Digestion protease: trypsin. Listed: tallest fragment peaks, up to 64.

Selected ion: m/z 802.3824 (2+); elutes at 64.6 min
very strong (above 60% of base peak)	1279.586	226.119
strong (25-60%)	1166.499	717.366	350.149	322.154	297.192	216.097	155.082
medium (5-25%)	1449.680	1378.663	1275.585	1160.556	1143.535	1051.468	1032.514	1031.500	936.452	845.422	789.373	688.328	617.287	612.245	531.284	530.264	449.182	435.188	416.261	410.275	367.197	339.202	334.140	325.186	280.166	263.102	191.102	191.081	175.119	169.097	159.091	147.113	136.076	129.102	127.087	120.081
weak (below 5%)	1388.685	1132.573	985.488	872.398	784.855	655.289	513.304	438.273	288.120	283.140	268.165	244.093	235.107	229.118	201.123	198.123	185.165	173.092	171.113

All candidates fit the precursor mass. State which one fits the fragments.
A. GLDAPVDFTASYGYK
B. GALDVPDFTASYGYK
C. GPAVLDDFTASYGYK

C = GPAVLDDFTASYGYK.

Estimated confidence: 99%
Annotated peaks: y_11 at 1279.586, b_3 at 226.119, y_10 at 1166.499, a_4 at 297.192, b_2 at 155.082, y_9 at 1051.468, y_8 at 936.452, y_12 at 1378.663, imm. Y at 136.076, b_4 at 325.186, y_6 at 688.328, y_7 at 789.373, y_5 at 617.287, a_2 at 127.087, DF internal at 263.102, imm. F at 120.081, a_5 at 410.275, y_4 at 530.264, y_1-18 at 129.102, y_3 at 367.197, DFTA internal at 435.188, PA internal at 169.097, y_1 at 147.113, y_13 at 1449.680, a_3 at 198.123, b_5 at 438.273, AV internal at 171.113, PAV internal at 268.165, TA internal at 173.092, LD internal at 229.118, LD-28 internal at 201.123, DF-28 internal at 235.107